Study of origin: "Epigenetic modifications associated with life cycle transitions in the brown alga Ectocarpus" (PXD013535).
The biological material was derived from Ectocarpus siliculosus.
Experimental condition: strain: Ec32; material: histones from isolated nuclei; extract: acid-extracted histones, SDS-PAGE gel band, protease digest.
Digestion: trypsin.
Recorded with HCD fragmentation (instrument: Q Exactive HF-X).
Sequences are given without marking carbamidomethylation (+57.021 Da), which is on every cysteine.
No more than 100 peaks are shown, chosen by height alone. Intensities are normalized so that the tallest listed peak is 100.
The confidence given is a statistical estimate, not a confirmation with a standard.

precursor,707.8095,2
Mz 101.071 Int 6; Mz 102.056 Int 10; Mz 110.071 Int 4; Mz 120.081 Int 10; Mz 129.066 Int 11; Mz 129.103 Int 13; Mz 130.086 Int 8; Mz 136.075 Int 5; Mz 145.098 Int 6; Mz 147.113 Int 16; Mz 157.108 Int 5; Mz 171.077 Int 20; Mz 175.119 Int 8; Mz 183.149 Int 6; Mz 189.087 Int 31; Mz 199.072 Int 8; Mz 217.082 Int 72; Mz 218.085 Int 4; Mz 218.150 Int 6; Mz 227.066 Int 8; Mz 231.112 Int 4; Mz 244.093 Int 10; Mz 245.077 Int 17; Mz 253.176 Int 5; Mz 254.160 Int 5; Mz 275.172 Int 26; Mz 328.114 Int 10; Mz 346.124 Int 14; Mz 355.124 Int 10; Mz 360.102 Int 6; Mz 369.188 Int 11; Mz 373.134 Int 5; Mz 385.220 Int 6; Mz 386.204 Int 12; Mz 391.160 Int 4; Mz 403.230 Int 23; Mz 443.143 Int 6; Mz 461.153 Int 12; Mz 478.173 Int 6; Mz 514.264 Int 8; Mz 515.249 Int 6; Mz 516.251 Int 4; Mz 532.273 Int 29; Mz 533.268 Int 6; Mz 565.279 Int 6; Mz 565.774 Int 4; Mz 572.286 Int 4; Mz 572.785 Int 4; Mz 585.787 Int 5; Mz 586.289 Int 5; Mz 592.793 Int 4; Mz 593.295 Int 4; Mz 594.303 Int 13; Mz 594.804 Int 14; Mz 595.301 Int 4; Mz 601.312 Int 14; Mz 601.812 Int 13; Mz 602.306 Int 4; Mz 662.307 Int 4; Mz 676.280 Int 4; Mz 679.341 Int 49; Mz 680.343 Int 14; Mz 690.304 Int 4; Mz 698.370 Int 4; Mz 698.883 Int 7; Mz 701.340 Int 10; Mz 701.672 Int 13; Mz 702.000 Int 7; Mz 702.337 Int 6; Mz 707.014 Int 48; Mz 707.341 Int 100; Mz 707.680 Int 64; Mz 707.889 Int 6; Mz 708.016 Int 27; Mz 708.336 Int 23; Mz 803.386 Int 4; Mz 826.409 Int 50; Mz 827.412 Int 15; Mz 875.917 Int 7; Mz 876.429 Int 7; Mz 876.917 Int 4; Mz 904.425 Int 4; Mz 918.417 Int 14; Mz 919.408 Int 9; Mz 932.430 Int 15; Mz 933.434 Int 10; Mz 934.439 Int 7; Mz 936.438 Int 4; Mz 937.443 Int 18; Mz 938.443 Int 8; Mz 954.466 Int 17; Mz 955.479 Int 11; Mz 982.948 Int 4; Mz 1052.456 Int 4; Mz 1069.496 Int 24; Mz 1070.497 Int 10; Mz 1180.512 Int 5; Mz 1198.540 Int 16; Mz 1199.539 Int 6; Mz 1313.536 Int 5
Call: TDEDQFFEQGAK
Confidence in the match: 99%
Modifications: none | Matched intensity: 50% | Bond coverage: 10 of 11 | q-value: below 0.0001 | Species: Ectocarpus siliculosus | Neutral mass: 1413.604 Da | Residues the ladder does not order: T1-D2
Labelled peaks: 147.11 = y1+; 218.15 = y2+; 275.17 = y3+; 403.23 = y4+; 532.27 = y5+; 679.34 = y6+; 826.41 = y7+; 954.47 = y8+; 1069.50 = y9+; 1198.54 = y10+; 217.08 = b2+; 346.12 = b3+; 461.15 = b4+; 129.10 = y1-H2O+; 130.09 = y1-NH3+; 385.22 = y4-H2O+; 386.20 = y4-NH3+; 514.26 = y5-H2O+; 515.25 = y5-NH3+; 937.44 = y8-NH3+; 199.07 = b2-H2O+; 328.11 = b3-H2O+; 443.14 = b4-H2O+; 189.09 = a2+; 129.07 = internal-GA; 227.07 = internal-DE-H2O; 244.09 = internal-DQ; 245.08 = internal-DE; 355.12 = internal-EDQ-H2O; 360.10 = internal-DED; 373.13 = internal-EDQ; 391.16 = internal-DQF; 101.07 = imm(Q); 102.06 = imm(E); 120.08 = imm(F); 218.09 = b2+ isotope; 516.25 = y5-NH3+ isotope; 680.34 = y6+ isotope; 827.41 = y7+ isotope; 938.44 = y8-NH3+ isotope; 1070.50 = y9+ isotope; 1199.54 = y10+ isotope